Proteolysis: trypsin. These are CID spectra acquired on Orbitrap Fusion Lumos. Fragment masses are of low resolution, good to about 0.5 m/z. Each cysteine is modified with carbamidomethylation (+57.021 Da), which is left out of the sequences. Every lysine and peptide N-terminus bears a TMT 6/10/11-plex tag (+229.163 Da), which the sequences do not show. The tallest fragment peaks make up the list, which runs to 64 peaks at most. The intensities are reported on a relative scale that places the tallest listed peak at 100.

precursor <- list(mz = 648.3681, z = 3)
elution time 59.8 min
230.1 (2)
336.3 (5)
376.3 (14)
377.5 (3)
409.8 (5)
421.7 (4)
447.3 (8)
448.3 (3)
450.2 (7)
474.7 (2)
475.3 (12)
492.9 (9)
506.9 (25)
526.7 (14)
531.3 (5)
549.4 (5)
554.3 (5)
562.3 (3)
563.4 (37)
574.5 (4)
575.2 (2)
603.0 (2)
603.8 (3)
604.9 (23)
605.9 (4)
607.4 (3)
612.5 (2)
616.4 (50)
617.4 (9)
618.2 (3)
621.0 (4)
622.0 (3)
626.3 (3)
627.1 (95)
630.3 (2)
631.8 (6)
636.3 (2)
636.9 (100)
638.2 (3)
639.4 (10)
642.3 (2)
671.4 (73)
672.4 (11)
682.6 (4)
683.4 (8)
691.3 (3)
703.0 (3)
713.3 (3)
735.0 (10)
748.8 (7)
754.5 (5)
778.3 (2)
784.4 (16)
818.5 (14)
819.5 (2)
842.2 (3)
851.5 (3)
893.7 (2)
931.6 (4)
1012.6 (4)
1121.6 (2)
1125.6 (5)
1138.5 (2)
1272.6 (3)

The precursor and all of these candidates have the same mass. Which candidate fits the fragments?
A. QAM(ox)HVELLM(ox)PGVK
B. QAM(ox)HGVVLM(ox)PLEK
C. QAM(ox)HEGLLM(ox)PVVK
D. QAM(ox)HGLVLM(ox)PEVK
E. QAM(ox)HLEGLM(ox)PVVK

Candidate C. Series b and y, matched ions: 5 for A, 4 for B, 20 for C, 6 for D and 17 for E.

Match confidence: secure
Ions assigned:
y4++	336.3
y1+	376.3
y5++	409.8
b5++	421.7
b6++	450.2
y2+	475.3
b7++	506.9
b8++	563.4
y3+	574.5
b9++	636.9
y4+	671.4
y4+ isotope	672.4
b4+	713.3
b11++	735.0
b12++ or y12-H2O++	784.4
y5+	818.5
y5+ isotope	819.5
y6+	931.6
b7+	1012.6
b8+	1125.6
b9+	1272.6